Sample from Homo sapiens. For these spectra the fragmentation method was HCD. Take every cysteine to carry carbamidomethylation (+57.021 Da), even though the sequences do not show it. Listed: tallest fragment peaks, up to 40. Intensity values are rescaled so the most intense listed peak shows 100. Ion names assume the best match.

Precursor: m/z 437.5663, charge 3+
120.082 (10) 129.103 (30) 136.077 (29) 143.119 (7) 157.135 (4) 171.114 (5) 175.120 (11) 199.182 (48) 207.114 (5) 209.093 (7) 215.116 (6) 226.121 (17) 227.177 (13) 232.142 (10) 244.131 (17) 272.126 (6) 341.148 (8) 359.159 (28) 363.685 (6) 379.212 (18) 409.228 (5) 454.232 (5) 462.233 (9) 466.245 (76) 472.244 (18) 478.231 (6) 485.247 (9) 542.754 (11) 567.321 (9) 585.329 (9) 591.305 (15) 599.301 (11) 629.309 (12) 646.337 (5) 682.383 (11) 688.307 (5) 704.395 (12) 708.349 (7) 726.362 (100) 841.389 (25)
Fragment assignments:
175.120,y1
232.142,y2
379.212,y3
466.245,y4
629.309,y5
726.362,y6
363.685,y6^2+
841.389,y7
485.247,y8^2+
599.301,y10^2+
227.177,b2
585.329,b5
682.383,b6
215.116,y2-17
708.349,y6-18
567.321,b5-18
199.182,a2
244.131,int. DK
359.159,int. DKD
472.244,int. LDKD
120.082,Imm-F
136.077,Imm-Y
Putative peptide: LLDKDPYSFGR
Confidence in the match: 0.99
Modifications: none; Chemical formula: C60H91N15O18; Precursor error: +7.9 ppm; Bond coverage: 10 of 10; From protein: Mechanosensitive cation channel TMEM63A (TMEM63A, O94886); Organism: Homo sapiens; Precursor neutral mass: 1309.677 Da; Order not shown by the fragments: none